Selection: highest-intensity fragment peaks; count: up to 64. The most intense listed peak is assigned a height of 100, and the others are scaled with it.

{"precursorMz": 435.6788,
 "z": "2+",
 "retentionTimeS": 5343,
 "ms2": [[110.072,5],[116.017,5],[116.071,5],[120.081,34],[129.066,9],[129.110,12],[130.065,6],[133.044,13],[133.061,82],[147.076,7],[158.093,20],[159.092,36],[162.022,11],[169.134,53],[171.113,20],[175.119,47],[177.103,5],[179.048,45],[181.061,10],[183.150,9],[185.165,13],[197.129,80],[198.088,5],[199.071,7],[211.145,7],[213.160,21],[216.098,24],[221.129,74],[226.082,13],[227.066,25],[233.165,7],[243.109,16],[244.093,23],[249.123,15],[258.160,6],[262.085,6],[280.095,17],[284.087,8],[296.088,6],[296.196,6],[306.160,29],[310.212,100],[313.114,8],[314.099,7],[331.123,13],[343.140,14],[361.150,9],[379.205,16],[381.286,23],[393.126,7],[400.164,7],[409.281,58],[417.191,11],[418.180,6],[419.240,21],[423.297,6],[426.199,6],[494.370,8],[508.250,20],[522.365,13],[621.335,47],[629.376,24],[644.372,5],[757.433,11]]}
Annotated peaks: no assignments
Sequences that fit: none found

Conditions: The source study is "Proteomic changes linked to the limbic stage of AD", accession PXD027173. Organism(s): Homo sapiens. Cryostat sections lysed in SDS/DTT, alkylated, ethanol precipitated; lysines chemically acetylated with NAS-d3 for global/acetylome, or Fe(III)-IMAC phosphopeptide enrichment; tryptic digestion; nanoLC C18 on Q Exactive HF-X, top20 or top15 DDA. The sample: material: brain tissue, entorhinal cortex; clinical group: Alzheimer's disease (Braak stage III-IV); extract: NAS-d3 chemical acetylation, unenriched peptides (global proteome and acetylome). The peptides come from proteins digested with trypsin. The method of fragmentation was HCD.